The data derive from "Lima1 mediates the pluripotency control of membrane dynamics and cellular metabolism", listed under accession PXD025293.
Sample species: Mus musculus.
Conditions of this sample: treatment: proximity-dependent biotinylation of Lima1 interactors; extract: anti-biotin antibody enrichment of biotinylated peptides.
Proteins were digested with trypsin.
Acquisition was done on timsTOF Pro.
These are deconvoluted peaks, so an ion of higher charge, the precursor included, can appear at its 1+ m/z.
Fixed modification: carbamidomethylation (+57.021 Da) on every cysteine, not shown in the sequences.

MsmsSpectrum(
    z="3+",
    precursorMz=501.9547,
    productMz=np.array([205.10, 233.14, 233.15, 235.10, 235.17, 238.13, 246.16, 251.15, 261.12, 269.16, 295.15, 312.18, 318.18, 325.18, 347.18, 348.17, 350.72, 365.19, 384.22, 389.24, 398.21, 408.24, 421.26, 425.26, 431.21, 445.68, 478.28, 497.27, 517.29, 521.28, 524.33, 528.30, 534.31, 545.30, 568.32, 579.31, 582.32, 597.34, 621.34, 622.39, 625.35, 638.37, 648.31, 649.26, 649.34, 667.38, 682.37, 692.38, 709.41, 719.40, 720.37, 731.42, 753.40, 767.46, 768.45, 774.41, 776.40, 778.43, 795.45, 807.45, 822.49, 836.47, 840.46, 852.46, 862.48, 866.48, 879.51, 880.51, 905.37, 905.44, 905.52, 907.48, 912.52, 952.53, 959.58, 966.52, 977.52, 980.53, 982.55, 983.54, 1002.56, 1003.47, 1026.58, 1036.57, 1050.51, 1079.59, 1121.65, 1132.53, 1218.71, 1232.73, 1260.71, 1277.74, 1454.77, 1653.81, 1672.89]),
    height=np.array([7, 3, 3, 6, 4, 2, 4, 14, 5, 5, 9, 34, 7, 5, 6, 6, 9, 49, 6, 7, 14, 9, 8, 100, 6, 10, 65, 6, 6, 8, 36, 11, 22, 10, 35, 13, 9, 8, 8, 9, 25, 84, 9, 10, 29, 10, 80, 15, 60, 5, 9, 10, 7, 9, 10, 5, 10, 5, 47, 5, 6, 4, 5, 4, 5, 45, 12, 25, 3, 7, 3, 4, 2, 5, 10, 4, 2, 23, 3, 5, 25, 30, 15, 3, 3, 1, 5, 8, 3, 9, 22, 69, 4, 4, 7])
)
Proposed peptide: NIHIFGLANVLHR 0.90
Modifications: none
Chemical formula: C69H110N22O16
Monoisotopic mass: 1502.8470 Da
Mass error: -3.2 ppm
Share of listed intensity explained: 55%
Cleavages seen: 9 of 12
Precursor neutral mass: 1502.842 Da
Residues whose order the peaks leave open: N1-H3, H12-R13
Identified fragments: int FG (205.10); int IH (251.15); y2-NH3 (295.15); y2 (312.18); int IFG (318.18); b3-NH3 (348.17); b3 (365.19); y3-NH3 (408.24); y3 (425.26); b4 (478.28); y4 (524.33); y5-NH3 (621.34); b5 (625.35); y5 (638.37); b6 (682.37); y6-NH3 (692.38); y6 (709.41); a7 (767.46); b7-NH3 (778.43); b7 (795.45); y7 (822.49); y8-NH3 (862.48); b8 (866.48); y8 (879.51); a9 (952.53); b9 (980.53); y9 (1026.58); b10 (1079.59)